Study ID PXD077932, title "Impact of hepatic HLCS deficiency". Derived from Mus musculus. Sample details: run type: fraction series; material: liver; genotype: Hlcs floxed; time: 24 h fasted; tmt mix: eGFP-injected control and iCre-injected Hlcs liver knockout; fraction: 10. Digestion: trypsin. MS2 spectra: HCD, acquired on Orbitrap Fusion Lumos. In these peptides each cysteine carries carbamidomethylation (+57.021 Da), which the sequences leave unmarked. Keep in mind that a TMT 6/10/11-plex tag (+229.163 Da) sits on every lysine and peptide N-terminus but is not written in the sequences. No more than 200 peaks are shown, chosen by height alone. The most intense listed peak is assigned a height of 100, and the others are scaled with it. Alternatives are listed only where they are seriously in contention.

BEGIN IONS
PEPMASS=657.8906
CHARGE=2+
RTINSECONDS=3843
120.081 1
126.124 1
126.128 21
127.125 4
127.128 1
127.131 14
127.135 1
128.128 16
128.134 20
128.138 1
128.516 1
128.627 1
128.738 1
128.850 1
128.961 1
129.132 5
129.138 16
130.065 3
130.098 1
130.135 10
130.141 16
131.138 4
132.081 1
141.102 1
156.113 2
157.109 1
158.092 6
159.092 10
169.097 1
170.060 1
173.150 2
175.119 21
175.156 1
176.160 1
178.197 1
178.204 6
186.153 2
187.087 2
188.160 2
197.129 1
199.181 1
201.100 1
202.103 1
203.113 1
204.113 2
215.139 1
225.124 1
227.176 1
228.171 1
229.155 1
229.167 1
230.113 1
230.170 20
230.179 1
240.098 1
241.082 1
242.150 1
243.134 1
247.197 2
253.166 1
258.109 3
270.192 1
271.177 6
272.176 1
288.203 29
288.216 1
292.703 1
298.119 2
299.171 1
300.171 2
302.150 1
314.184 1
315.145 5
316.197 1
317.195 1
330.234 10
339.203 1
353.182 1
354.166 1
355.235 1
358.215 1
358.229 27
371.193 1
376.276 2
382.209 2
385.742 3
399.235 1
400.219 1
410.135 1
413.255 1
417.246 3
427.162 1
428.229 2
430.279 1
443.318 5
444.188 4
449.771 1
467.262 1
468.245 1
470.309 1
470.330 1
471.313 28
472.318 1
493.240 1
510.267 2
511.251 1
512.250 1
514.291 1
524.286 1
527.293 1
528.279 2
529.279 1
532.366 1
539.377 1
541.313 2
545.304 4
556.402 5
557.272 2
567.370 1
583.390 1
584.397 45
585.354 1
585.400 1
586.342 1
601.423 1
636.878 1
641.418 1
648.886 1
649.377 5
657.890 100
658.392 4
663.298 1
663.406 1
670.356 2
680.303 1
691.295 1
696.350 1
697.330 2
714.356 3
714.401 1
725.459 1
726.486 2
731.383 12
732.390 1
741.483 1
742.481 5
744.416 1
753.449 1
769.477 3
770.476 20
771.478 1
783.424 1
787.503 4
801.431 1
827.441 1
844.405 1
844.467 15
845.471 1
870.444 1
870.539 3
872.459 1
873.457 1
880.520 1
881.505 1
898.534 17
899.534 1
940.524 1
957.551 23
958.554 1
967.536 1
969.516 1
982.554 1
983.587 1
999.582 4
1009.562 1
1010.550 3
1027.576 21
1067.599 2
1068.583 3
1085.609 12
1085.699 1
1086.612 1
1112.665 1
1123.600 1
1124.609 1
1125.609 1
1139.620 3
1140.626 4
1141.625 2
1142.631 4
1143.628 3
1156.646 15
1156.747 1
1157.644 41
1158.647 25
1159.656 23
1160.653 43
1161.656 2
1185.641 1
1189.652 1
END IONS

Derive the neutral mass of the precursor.
1313.767 Da, which is the difference m/z − 1.00728 multiplied by 2.

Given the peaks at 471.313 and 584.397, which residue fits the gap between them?
The peaks are 113.084 apart, matching leucine or isoleucine (L/I) with residue mass 113.084.

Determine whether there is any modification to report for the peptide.
No, none.

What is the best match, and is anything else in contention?
QLLWQELR 0.99

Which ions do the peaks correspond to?
657.890 -> prec²⁺, 584.397 -> b3, 288.203 -> y2, 471.313 -> b2, 358.229 -> b1, 957.551 -> y7, 126.128 -> reporter, 1027.576 -> b6, 175.119 -> y1, 770.476 -> b4, 128.134 -> reporter, 230.170 -> tag ion, 898.534 -> b5, 130.141 -> reporter, 129.138 -> reporter, 128.128 -> reporter, 844.467 -> y6, 127.131 -> reporter, 731.383 -> y5, 130.135 -> reporter, 330.234 -> a1, 159.092 -> immonium W, 271.177 -> y2-NH3, 158.092 -> y1-NH3, 649.377 -> prec-NH3²⁺, 443.318 -> a2, 556.402 -> a3, 742.481 -> a4, 129.132 -> reporter, 315.145 -> internal WQ, 999.582 -> a6, 131.138 -> reporter, 127.125 -> reporter, 658.392 -> prec²⁺ M+1, 545.304 -> y4, 444.188 -> internal WQE, 870.539 -> a5, 258.109 -> internal QE, 714.356 -> y5-NH3, 1010.550 -> b6-NH3, 417.246 -> y3, 557.272 -> internal LWQE, 300.171 -> internal LW, 528.279 -> y4-NH3, 428.229 -> internal LWQ, 541.313 -> internal LLWQ, 958.554 -> y7 M+1, 567.370 -> b3-NH3, 400.219 -> y3-NH3, 371.193 -> internal QEL, 940.524 -> y7-NH3, 827.441 -> y6-NH3, 215.139 -> internal EL-CO, 413.255 -> internal LLW, 845.471 -> y6 M+1, 753.449 -> b4-NH3, 881.505 -> b5-NH3, 585.400 -> b3 M+1, 240.098 -> internal QE-H2O, 272.176 -> internal LW-CO, 648.886 -> prec-H2O²⁺, 230.113 -> internal QE-CO, 899.534 -> b5 M+1, 399.235 -> y3-H2O, 157.109 -> y1-H2O, 126.124 -> reporter, 732.390 -> y5 M+1, 527.293 -> y4-H2O, 225.124 -> internal EL-H2O, 199.181 -> internal LL-CO, 771.478 -> b4 M+1, 1009.562 -> b6-H2O, 127.128 -> reporter, 472.318 -> b2 M+1, 529.279 -> y4-NH3 M+1, 127.135 -> reporter, 243.134 -> internal EL, 227.176 -> internal LL, 128.138 -> reporter, 353.182 -> internal QEL-H2O, 880.520 -> b5-H2O, 270.192 -> y2-H2O